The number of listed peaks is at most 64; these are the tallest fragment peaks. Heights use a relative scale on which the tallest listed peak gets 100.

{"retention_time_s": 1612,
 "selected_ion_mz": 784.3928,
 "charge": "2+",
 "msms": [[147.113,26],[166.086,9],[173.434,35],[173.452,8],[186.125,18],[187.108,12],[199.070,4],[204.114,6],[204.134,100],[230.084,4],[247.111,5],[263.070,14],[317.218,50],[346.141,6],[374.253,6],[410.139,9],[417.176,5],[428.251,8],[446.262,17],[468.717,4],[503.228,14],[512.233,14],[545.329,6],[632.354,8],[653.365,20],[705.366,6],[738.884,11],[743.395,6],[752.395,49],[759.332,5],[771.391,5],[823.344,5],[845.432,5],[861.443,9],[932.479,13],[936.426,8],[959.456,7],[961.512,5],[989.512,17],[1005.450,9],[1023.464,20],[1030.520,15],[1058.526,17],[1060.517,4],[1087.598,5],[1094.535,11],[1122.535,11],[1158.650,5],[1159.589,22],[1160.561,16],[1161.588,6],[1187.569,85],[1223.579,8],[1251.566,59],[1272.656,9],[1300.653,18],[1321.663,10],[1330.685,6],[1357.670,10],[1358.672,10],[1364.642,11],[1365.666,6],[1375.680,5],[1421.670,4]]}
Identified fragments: 147.11: y_1, 204.13: y_2, 317.22: y_3, 446.26: y_4, 545.33: y_5, 1158.65: y_11, 653.37: y_12^2+, 263.07: b_2, 410.14: b_3, 823.34: b_7, 936.43: b_8, 468.72: b_8^2+, 1023.46: b_9, 512.23: b_9^2+, 1122.54: b_10, 1251.57: b_11, 1364.64: b_12, 1421.67: b_13, 186.13: y_2-H2O, 187.11: y_2-NH3, 428.25: y_4-H2O, 199.07: b_2-CH4SO, 346.14: b_3-CH4SO, 417.18: b_4-CH4SO, 959.46: b_9-CH4SO, 1005.45: b_9-H2O, 503.23: b_9-H2O^2+, 1058.53: b_10-CH4SO, 1187.57: b_11-CH4SO, 1300.65: b_12-CH4SO, 1357.67: b_13-CH4SO, 1094.54: a_10, 1223.58: a_11, 752.40: prec-CH4SO^2+, 1358.67: b_13-CH4SO M+1
Top hit: M[Oxidation]DFAGRELSVEIGK [0.99]
Molecular formula: C67H110N18O23S; Calculated mass: 1566.7712 Da; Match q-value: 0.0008; Protein: Polyribonucleotide nucleotidyltransferase (pnp, Q18BI4); Location: 9-22

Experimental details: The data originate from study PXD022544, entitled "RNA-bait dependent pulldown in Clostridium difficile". Taxonomy: Clostridioides difficile 630. The sample: strain: 630; material: cell lysate; extract: RNA-bait pull-down eluate (streptavidin beads). Digestion protease: trypsin. Data were collected with HCD fragmentation on Orbitrap Fusion.